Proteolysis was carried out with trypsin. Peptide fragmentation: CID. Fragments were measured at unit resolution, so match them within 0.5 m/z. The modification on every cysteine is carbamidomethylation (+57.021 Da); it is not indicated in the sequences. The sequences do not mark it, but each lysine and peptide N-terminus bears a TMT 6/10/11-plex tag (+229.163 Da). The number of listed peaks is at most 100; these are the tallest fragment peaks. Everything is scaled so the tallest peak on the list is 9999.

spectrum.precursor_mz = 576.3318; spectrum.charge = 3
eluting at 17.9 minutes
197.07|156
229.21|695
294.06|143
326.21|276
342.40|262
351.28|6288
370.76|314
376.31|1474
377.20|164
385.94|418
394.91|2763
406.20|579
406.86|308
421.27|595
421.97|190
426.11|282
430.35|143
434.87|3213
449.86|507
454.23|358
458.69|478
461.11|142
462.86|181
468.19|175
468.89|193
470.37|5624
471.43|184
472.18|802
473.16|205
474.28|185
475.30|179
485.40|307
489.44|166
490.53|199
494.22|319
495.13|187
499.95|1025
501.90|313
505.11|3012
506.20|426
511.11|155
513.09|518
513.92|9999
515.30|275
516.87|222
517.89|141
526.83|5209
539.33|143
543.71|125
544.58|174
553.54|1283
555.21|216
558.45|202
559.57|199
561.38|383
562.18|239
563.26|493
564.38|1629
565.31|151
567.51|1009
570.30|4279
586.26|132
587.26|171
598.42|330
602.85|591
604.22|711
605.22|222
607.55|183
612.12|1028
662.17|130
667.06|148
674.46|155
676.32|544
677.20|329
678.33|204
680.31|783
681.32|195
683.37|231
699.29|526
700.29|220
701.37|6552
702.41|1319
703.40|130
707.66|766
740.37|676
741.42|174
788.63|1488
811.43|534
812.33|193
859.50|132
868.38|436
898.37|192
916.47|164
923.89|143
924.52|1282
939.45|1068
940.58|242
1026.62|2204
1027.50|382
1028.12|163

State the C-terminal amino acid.
Lysine (K)

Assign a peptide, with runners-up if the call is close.
AAAAPEAGASPVEK
Assignment confidence: high

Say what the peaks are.
351.28 [y(4)^2+]; 376.31 [y(1)]; 377.20 [y(1) isotope]; 394.91 [y(5)^2+]; 406.20 [b(7)^2+]; 434.87 [b(8)^2+]; 458.69 [y(7)^2+]; 470.37 [b(9)^2+]; 494.22 [y(8)^2+]; 505.11 [y(2)]; 506.20 [y(2) isotope]; 513.92 [b(10)^2+]; 553.54 [b(11)-H2O^2+]; 570.30 [parent-H2O^3+]; 604.22 [y(3)]; 605.22 [y(3) isotope]; 612.12 [b(12)^2+]; 676.32 [b(13)^2+]; 683.37 [y(4)-H2O]; 701.37 [y(4)]; 702.41 [y(4) isotope]; 740.37 [b(6)]; 741.42 [b(6) isotope]; 788.63 [y(5)]; 811.43 [b(7)]; 812.33 [b(7) isotope]; 868.38 [b(8)]; 939.45 [b(9)]; 940.58 [b(9) isotope]; 1026.62 [b(10)]; 1027.50 [b(10) isotope]

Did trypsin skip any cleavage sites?
Missed sites: 0.

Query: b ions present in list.
b6, b7, b8, b9, b10, b12 and b13.